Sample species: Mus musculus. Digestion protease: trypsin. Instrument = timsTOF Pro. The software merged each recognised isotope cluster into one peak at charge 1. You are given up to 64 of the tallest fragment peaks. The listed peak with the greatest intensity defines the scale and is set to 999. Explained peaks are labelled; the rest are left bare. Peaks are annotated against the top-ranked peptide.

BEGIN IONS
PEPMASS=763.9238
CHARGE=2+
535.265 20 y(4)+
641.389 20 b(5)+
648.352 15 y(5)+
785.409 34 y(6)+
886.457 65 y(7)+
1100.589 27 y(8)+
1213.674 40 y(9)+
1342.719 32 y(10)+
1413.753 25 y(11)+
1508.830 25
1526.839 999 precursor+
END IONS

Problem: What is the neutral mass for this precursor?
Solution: In daltons, 1525.833, from (m/z − 1.00728) × 2.

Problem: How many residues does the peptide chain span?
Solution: The peptide is 12 residues long.

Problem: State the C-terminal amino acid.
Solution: Arginine, written R.

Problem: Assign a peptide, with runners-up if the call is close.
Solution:
* LAELK(+86.04)THIC(+57.02)VTR - 0.90

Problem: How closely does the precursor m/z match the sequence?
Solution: Referenced to the computed m/z of 763.9216, the error is +2.9 ppm.